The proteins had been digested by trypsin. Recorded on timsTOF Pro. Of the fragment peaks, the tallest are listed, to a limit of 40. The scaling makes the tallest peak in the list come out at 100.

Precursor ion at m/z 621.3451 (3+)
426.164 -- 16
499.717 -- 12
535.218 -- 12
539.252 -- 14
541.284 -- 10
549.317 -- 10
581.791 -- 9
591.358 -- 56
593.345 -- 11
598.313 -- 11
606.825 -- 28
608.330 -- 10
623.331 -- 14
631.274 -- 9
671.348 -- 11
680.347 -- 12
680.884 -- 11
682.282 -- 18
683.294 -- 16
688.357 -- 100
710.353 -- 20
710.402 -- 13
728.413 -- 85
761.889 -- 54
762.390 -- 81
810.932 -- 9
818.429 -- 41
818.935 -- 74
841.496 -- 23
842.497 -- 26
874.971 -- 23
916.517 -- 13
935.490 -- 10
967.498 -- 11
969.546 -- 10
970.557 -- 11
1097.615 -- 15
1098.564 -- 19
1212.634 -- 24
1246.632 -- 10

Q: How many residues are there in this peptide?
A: Residue count: 15.

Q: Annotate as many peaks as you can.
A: 426.164 is int. FYD, 535.218 is int. YDQQ, 539.252 is int. LFYD, 549.317 is y9++, 591.358 is y5, 598.313 is y10-NH3++, 606.825 is y10++, 671.348 is b11-NH3++, 688.357 is y11++, 710.402 is y6-H2O, 728.413 is y6, 761.889 is y12++, 762.390 is y12++ 13C, 818.429 is y13++, 818.935 is y13++ 13C, 841.496 is y7, 874.971 is y14++, 969.546 is y8, 970.557 is y8 13C, 1097.615 is y9, 1212.634 is y10

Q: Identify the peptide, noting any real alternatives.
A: LLLFYDQQIHSLLMK
Conf.: almost certain
Lower-ranked matches: -

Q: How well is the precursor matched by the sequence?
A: Computed m/z 621.3463, giving -2.0 ppm error.

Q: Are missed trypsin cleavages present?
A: No, none.

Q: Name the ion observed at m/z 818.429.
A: At m/z 818.429: y13++, corresponding to the last 13 residues (LFYDQQIHSLLMK), charge 2+.

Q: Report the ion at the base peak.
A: m/z 688.357 represents y11++, namely the last 11 residues (YDQQIHSLLMK), charge 2+.